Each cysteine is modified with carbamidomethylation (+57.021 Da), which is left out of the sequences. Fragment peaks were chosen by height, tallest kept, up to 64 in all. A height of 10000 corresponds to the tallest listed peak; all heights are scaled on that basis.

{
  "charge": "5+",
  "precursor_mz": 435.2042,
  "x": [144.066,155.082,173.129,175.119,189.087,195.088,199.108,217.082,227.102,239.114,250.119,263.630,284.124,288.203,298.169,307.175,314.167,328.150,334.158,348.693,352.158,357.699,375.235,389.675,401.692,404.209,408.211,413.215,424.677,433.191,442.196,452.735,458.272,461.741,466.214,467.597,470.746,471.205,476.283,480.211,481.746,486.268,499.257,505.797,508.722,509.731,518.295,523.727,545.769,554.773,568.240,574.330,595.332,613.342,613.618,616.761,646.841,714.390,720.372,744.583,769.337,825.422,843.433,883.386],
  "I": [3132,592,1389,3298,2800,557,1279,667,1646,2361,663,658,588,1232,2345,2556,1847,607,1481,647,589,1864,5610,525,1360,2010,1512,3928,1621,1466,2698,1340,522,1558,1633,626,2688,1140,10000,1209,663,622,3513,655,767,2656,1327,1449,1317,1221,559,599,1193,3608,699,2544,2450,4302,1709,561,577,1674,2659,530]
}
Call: DTVCRHNYEGPETHTSLR
Probability: 99%
Precursor error: +1.5 ppm
Matched intensity: 70%
Backbone bonds with an ion: 13 of 17
Stretches of unproven order: D1-T2, V3-H6
Matched peaks: y4 at 476.283 | y3 at 375.235 | y6 at 714.390 | y7-H2O++ at 413.215 | y5 at 613.342 | y9++ at 499.257 | y1 at 175.119 | a2 at 189.087 | b7++ at 442.196 | y8++ at 470.746 | y7 at 843.433 | y5++ at 307.175 | b10++ at 616.761 | int. TH at 239.114 | y5-H2O++ at 298.169 | y6++ at 357.699 | y8+++ at 314.167 | y7-H2O at 825.422 | int. PE at 227.102 | y8-H2O++ at 461.741 | int. RHN at 408.211 | b7-H2O++ at 433.191 | b8++ at 523.727 | int. PE-CO at 199.108 | y2 at 288.203 | y10-H2O++ at 554.773 | y5-H2O at 595.332 | b2 at 217.082 | y6-H2O++ at 348.693 | int. PET at 328.150 | int. GP at 155.082 | int. EGP at 284.124 | b6 at 769.337 | int. CRHN at 568.240 | b7 at 883.386 | y4-H2O at 458.272

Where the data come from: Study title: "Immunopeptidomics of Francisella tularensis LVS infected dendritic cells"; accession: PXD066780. Digestion: none; peptides measured without protease treatment. Acquisition instrument: Q Exactive.